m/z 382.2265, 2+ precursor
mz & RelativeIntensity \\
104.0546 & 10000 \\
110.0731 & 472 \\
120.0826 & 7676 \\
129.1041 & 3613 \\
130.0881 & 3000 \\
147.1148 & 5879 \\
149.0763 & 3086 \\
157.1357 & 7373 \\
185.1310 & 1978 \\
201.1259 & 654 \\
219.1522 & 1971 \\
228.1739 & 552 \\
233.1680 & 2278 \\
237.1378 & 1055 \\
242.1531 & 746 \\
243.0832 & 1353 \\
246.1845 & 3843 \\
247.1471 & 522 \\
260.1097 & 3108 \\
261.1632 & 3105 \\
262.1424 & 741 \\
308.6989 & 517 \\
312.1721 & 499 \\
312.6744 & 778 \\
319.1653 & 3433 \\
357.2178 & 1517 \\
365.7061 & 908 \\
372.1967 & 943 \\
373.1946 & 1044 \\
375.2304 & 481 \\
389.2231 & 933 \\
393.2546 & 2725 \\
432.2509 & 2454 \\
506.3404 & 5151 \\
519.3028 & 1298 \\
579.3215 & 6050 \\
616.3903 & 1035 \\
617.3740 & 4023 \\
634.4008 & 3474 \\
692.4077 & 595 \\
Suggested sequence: ALFLGDK
Estimated probability: 0.99
Lower-ranked matches: none
Molecular formula: C36H58N8O10; Precursor error: +14.2 ppm; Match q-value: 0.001; Residues the ladder does not order: none
Fragment ions: 120.0826 (imm(F)) | 129.1041 (y1-H2O+) | 130.0881 (y1-NH3+) | 147.1148 (y1+) | 157.1357 (a2+) | 185.1310 (b2+) | 262.1424 (y2+) | 319.1653 (y3+) | 432.2509 (y4+) | 579.3215 (y5+) | 692.4077 (y6+)

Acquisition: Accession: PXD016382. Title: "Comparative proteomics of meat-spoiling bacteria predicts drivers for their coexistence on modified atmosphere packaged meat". Recorded for this sample: material: bacterial cells; medium: meat simulation medium; time: exponential growth phase. Protein cleavage by trypsin. Precursors were fragmented using HCD; instrument: Q Exactive HF-X.